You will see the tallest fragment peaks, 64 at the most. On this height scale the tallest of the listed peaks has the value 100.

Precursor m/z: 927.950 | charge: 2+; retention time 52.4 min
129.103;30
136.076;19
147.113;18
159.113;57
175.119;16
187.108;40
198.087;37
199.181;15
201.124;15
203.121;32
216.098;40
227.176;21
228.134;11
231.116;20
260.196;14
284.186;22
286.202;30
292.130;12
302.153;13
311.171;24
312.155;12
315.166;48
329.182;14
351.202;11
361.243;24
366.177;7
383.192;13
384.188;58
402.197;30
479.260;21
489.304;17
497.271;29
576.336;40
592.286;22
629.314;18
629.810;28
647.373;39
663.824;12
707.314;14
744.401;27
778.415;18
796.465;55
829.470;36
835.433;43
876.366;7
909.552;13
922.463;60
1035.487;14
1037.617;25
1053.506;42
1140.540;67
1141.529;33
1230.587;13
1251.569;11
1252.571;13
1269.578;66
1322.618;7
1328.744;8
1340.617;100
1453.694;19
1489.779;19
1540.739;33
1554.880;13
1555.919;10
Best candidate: SVQSLAESMSGMASQTLK
Match probability: 0.99
Modified residues: none
Calculated monoisotopic mass: 1853.8863 Da
Bond coverage: 16 of 17
Protein: Methyl-accepting chemotaxis protein (MCP) signaling domain (MXAN_3453, Q1D6S3)
Position in protein: 706-723
Order not fixed by the main ion series: S1-V2
Assignments: {"y1-H2O+": 129.103, "y1+": 147.113, "a2+": 159.113, "b2+": 187.108, "internal QS-H2O": 198.087, "internal SL": 201.124, "internal QS": 216.098, "internal VQ": 228.134, "y2+": 260.196, "internal QSL-H2O": 311.171, "b3+": 315.166, "internal QSL": 329.182, "y3+": 361.243, "b4-H2O+": 384.188, "b4+": 402.197, "y4+": 489.304, "b5-H2O+": 497.271, "y5+": 576.336, "y6+": 647.373, "y7+": 778.415, "y8+": 835.433, "y9+": 922.463, "y10-H2O+": 1035.487, "y10+": 1053.506, "y11+": 1140.540, "y12-H2O+": 1251.569, "y12-NH3+": 1252.571, "y12+": 1269.578, "y13-H2O+": 1322.618, "y13+": 1340.617, "y14+": 1453.694, "y15+": 1540.739}

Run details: The sample was obtained from Myxococcus xanthus DK 1622. Sample conditions: strain: DK1622 derivative. The protein sample was treated with trypsin for digestion. Instrument used: Q Exactive.